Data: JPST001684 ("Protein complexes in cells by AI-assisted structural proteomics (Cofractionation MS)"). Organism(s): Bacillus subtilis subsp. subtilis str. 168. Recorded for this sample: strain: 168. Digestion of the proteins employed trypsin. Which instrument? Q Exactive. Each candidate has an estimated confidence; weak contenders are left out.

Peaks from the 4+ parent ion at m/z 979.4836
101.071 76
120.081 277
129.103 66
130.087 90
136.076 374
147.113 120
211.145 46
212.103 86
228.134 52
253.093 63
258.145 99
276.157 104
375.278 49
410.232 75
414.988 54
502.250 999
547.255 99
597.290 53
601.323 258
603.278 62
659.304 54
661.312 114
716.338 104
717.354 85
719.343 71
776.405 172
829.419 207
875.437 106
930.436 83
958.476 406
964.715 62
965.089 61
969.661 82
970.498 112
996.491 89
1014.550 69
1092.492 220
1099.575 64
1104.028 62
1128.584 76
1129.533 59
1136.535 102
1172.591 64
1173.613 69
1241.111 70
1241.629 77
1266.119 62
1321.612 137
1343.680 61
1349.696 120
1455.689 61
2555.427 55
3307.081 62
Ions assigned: 147.113 = y1+; 276.157 = y2+; 502.250 = y4+; 601.323 = y5+; 716.338 = y6+; 829.419 = y7+; 958.476 = y8+; 1128.584 = y10+; 1343.680 = y12+; 1241.111 = y21++; 228.134 = b3+; 719.343 = b8+; 930.436 = b10+; 1321.612 = b13+; 129.103 = y1-H2O+; 130.087 = y1-NH3+; 258.145 = y2-H2O+; 410.232 = b5-H2O+; 101.071 = a2+; 212.103 = internal PN; 253.093 = internal DH; 603.278 = internal PNYVE; 120.081 = F immonium; 136.076 = Y immonium
Ranked matches: {"AGVSLM[+15.9949]GSPNYVELFQQQIDHIQSQGIEIDVPEEK": "fairly confident, 90%"}
Mods: oxidation on M6 | Theoretical neutral mass: 3913.9044 Da | Bonds covered: 14 of 34 | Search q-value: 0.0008 | Species: Bacillus subtilis | Precursor neutral mass: 3913.905 Da | Order not shown by the fragments: A1-V3, S4-S8, P9-N10, Y11-E13, F15-Q23, S24-Q25, G26-I27, P32-E33